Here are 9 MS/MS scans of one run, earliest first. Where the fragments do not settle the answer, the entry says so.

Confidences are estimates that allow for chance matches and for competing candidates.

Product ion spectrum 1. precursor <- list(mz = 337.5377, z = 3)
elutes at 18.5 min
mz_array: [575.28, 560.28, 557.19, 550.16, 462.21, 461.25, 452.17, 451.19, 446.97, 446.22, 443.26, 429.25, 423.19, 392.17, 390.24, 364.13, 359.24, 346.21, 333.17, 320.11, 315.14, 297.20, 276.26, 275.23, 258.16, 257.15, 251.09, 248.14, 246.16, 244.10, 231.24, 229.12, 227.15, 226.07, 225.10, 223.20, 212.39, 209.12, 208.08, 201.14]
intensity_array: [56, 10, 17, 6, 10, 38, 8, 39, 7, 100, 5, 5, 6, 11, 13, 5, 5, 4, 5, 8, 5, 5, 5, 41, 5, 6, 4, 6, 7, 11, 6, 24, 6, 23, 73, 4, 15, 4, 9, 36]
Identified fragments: b2 225.10, y4²⁺ 231.24, y2 275.23, b3-H2O 320.11, y3 390.24, y4-H2O 443.26, b4 451.19, b4 13C 452.17, y4 461.25, y5 560.28
Call: SHILVADKK [firm]
Explained intensity: 37% | Backbone bonds with an ion: 5 of 8 | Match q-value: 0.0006 | Specificity: one end was not made by the enzyme | Stretches of unproven order: S1-H2

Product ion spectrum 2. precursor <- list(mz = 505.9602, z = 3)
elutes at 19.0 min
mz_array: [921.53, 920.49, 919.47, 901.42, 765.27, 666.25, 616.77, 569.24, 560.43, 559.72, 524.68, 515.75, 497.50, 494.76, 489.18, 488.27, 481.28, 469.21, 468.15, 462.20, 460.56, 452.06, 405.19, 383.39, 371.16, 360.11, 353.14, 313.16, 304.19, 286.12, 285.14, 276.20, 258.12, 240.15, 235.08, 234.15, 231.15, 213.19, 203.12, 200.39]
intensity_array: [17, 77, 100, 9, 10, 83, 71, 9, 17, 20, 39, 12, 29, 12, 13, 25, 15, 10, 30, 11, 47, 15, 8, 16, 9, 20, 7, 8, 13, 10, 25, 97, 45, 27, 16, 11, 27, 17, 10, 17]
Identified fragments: none made
Call: no confident match

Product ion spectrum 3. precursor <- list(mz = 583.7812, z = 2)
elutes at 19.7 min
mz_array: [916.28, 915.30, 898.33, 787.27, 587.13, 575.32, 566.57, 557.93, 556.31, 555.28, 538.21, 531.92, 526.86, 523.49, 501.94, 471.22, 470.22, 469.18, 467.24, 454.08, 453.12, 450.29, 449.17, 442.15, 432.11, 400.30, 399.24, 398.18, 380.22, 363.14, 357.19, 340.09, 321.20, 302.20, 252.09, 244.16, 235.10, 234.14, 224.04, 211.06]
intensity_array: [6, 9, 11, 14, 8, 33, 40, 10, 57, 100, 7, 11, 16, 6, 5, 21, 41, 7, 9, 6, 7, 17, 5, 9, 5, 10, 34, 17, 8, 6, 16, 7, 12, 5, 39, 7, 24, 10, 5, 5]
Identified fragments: a2 224.04, y2 or b2-H2O 234.14, b2-NH3 235.10, b2 252.09, y3 321.20, b3-NH3 363.14, b3 380.22, y4-H2O 432.11, b4-H2O 449.17, y4 450.29, b4 467.24, y9²⁺ 526.86, y5 587.13, y7 787.27, y8-NH3 898.33, y8 or b8-H2O 915.30
Call: NHQSLHESSK [firm]
Explained intensity: 30% | Backbone bonds with an ion: 7 of 9 | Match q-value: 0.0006 | Specificity: one end was not made by the enzyme | Stretches of unproven order: S8-K10

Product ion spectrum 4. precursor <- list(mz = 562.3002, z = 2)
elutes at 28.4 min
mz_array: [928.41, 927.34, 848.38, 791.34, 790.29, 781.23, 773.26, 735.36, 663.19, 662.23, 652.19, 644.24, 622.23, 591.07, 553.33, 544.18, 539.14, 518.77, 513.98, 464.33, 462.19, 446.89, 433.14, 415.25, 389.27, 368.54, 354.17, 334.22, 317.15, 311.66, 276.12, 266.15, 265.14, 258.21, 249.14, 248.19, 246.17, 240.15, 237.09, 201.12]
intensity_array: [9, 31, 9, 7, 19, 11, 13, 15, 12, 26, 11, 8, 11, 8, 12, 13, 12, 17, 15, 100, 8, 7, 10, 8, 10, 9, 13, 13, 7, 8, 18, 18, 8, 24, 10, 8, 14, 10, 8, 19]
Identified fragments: y2 276.12, b5²⁺ 311.66, b3-NH3 317.15, b3 334.22, y3 389.27, b4 462.19, y7²⁺ 464.33, y8²⁺ 513.98, prec-H2O²⁺ 553.33, b5 622.23, y5-H2O 644.24, y5 662.23, y5 13C 663.19, b6 735.36, y6-NH3 773.26, y6 790.29, y6 13C 791.34, b7 848.38, y7 927.34, y7 13C 928.41
Call: PVHQC[Carbamidomethyl]LLEK [firm]
Explained intensity: 60% | Backbone bonds with an ion: 7 of 8 | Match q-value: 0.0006 | Specificity: one end was not made by the enzyme | Stretches of unproven order: E8-K9

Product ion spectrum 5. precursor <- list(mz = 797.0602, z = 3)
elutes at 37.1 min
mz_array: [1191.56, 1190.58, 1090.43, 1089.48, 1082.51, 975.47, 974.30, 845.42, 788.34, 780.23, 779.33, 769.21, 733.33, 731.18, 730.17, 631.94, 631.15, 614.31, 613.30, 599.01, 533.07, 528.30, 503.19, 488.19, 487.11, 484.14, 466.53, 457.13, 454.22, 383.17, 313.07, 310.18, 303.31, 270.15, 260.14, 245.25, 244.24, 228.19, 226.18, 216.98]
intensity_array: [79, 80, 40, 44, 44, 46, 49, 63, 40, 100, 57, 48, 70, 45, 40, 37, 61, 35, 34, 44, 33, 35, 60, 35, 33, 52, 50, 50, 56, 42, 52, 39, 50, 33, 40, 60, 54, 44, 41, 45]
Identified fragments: b3 228.19, y2 260.14, y4 503.19, y5 631.15, y6 730.17, y7 845.42, y8 974.30, y9 1089.48, y10 1190.58
Call: GLGIEK[Butyryl]DDTTVTDEDVQNELK [speculative]

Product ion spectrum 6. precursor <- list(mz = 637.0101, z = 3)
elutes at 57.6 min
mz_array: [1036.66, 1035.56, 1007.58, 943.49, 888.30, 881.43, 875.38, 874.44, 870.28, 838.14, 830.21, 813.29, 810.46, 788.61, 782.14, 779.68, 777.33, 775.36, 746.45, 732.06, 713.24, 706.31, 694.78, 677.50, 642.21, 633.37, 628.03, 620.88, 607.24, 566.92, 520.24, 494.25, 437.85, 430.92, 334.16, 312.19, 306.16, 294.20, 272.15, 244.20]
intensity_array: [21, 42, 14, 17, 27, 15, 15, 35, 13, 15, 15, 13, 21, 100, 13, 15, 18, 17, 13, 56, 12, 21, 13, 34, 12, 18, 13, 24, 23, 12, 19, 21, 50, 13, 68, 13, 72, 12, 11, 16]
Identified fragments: none made
Call: no confident match

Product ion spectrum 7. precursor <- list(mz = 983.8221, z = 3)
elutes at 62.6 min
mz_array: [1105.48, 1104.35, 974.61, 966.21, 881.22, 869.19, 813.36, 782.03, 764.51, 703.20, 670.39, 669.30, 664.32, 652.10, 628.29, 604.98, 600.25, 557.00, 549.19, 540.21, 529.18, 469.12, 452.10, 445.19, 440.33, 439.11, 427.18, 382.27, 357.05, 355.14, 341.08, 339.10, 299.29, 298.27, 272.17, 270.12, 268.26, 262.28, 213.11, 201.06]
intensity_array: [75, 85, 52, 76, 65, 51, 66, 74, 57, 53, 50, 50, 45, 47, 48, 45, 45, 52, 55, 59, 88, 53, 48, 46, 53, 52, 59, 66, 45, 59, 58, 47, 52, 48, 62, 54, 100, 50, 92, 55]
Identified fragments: y4 549.19, b6 669.30, y6 813.36, y15²⁺ or b8 869.19, b9 or b18²⁺ 966.21, y9 1104.35, y9 13C 1105.48
Call: EIINAQISPVFGPDYSISGFTYTWDK isolated at M+1 [good]
Explained intensity: 20% | Backbone bonds with an ion: 4 of 25 | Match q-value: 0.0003 | Stretches of unproven order: E1-Q6, I7-I17, S18-F20, T21-Y22, T23-K26

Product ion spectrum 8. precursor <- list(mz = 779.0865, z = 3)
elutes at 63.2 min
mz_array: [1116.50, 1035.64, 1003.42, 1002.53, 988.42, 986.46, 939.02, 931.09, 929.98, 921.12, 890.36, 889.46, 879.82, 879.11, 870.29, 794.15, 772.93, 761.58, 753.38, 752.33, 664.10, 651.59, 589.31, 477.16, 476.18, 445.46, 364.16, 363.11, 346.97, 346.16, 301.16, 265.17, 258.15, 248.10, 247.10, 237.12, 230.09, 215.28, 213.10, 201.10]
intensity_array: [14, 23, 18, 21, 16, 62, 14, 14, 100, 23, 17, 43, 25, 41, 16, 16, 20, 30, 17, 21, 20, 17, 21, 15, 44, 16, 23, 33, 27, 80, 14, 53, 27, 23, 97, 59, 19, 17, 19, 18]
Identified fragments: a2 237.12, b2-H2O 247.10, y2-H2O 258.15, b2 265.17, b3-H2O or y3-NH3 346.16, y3 363.11, y7²⁺ 445.46, y4 476.18, y5 589.31, y6 752.33, y14²⁺ 794.15, y16²⁺ 879.82, y7 889.46, y7 13C 890.36, y17-H2O²⁺ 921.12, y17²⁺ 929.98, y18²⁺ 986.46, y8 1002.53
Call: YTVLTGNQ[Deamidated]TGALLLHYLLSEK [tentative]; alternatively YTVLTGN[Deamidated]QTGALLLHYLLSEK [speculative]

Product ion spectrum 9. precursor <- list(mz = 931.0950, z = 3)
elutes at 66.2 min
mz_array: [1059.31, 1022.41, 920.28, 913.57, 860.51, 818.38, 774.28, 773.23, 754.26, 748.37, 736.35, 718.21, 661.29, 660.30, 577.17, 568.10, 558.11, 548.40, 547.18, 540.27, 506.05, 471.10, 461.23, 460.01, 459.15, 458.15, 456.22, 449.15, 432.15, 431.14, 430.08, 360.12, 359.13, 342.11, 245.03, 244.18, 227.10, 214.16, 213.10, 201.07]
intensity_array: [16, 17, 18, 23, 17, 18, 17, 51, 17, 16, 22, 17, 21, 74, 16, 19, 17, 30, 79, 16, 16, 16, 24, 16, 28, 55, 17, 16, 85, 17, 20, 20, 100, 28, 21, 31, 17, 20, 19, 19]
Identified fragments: b2-NH3 227.10, b2 244.18, b3-NH3 342.11, b3 359.13, b3 13C 360.12, y4 432.15, b4 458.15, y5 547.18, y6 660.30, y6 13C 661.29, b6-H2O 718.21, b6 736.35, y7 773.23, y7 13C 774.28
Call: DQDVFMGDFPIMTDTGTFIIN[Deamidated]GAER [good]
Explained intensity: 56% | Backbone bonds with an ion: 8 of 24 | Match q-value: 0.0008 | Stretches of unproven order: D1-Q2, F5-M6, G7-F18, G22-R25

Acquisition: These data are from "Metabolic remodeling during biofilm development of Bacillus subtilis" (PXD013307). The analysed material came from Bacillus subtilis subsp. subtilis NCIB 3610 = ATCC 6051 = DSM 10. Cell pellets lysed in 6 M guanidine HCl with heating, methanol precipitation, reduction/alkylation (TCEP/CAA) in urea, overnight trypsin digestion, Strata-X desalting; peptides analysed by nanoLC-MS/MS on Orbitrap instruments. The sample: strain: NCIB 3610; material: pellicle biofilm cells; time: 28 h. enzyme=trypsin. Frag. method: HCD. The fragment scans are low resolution (about ±0.5 m/z).